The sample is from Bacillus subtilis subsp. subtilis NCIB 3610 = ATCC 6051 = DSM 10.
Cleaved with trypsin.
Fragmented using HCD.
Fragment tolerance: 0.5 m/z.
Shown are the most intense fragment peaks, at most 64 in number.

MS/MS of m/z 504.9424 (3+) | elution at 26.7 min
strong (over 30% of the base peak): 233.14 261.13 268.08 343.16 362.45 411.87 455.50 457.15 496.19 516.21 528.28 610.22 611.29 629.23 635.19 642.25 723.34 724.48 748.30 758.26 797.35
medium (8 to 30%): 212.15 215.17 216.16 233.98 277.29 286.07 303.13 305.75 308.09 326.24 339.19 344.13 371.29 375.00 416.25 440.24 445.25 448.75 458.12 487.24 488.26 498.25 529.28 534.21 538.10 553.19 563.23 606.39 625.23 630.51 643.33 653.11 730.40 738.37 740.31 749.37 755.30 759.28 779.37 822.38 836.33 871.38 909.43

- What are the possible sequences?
  * KTNTALELNANPAR 99%

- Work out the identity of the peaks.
  - 343.16: y3
- 445.25: b4
- 457.15: y4
- 458.12: y4 iso1
- 516.21: b5
- 528.28: y5
- 529.28: y5 iso1
- 625.23: y6-17 or b12-18^2
- 629.23: b6
- 642.25: y6
- 643.33: y6 iso1
- 740.31: b7-18
- 755.30: y7
- 758.26: b7
- 759.28: b7 iso1
- 871.38: b8

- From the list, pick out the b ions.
  b4, b5, b6, b7 and b8.

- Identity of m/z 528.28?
  m/z 528.28 = y5; the last 5 residues (ANPAR), charge 1+.

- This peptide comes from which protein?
  DNA polymerase/3'-5' exonuclease PolX (polX, P94544), residues 490 to 503.

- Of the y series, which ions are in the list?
  y3, y4, y5, y6 and y7.